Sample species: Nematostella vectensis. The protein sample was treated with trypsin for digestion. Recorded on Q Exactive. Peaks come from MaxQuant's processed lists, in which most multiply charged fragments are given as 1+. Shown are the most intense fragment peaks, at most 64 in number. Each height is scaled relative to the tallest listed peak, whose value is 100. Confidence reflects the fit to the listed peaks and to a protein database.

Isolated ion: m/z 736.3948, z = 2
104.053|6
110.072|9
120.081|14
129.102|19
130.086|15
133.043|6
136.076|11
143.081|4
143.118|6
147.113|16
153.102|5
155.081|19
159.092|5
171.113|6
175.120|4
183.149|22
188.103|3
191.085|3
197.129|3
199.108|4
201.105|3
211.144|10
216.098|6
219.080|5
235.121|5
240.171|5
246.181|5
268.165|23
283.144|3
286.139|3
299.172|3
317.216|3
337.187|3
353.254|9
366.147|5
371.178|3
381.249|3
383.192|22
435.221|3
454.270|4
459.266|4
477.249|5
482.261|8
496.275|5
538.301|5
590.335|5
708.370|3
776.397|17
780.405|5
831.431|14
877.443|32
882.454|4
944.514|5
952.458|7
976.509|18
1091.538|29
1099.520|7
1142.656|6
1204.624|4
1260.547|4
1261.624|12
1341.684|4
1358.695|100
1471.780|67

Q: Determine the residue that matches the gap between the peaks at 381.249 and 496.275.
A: A difference of 115.026 is observed; it matches aspartate (D), residue mass 115.027.

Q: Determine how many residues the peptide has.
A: Length: 14 residues.

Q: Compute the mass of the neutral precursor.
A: Applying (m/z − 1.00728) × 2 yields 1470.775 Da.

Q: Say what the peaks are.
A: {"1358.695": "y13", "1471.780": "prec", "877.443": "y8", "1091.538": "y10", "268.165": "b3", "183.149": "a2", "383.192": "int. PGID", "129.102": "y1-H2O", "155.081": "int. PG", "976.509": "y9", "776.397": "y7", "147.113": "y1", "130.086": "y1-NH3", "211.144": "b2", "353.254": "a4", "482.261": "int. PGIDV", "171.113": "int. GI", "143.118": "int. GI-CO", "133.043": "imm. C(cam)", "246.181": "y2", "477.249": "y4", "496.275": "b5", "590.335": "y5", "240.171": "a3", "1204.624": "y11", "882.454": "b9", "317.216": "y3", "286.139": "int. GID", "381.249": "b4"}

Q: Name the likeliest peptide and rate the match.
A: IPGIDVTGELC[Carbamidomethyl]AVK
Confidence in the match: very strong
Close rivals: none found

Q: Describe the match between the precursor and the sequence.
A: The theoretical m/z is 736.3949, which gives an error of -0.1 ppm.

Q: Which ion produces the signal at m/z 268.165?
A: For m/z 268.165, the assignment is b3: the first 3 residues (IPG), charge 1+.

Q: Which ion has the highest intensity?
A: m/z 1358.695 is labelled y13, which refers to the last 13 residues (PGIDVTGELCAVK), charge 1+.

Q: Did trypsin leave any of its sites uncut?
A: No, none.